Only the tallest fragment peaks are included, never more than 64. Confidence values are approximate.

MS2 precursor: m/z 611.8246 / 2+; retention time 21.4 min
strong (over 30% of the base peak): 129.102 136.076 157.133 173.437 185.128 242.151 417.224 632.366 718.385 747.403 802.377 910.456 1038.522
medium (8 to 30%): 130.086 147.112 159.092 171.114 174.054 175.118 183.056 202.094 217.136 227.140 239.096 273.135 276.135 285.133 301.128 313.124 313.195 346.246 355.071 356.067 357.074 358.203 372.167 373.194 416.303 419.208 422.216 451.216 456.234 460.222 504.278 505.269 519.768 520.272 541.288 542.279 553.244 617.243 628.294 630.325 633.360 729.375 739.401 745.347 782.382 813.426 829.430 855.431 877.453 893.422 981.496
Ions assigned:
| m/z | ion |
|---|---|
| 147.112 | y1 +K |
| 416.303 | y3 +IR |
| 632.366 | y5 +SE |
| 747.403 | y6 +D |
| 910.456 | y7 +Y |
| 981.496 | y8 +A |
| 1038.522 | y9 +G |
| 519.768 | y9^2 |
| 185.128 | b2 +AL |
| 242.151 | b3 +G |
| 129.102 | y1-H2O |
| 130.086 | y1-NH3 |
| 729.375 | y6-H2O |
| 893.422 | y7-NH3 |
| 157.133 | a2 |
| 171.114 | int(LG) |
| 136.076 | imm Y |
| 520.272 | y9^2 iso1 |
Matches:
  ALGAYDSEIRK	almost certain
Modified residues: none
Mass error: -0.6 ppm
Share of listed intensity explained: 46%
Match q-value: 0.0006
Protein match: Efflux ABC transporter, permease protein (HMPREF0397_0848, D5RCB3)

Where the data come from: This one is from Fusobacterium nucleatum subsp. nucleatum ATCC 23726. Sample conditions: strain: ATCC 23726. Digestion enzyme: trypsin. MS instrument: Orbitrap Fusion | fragmentation: HCD.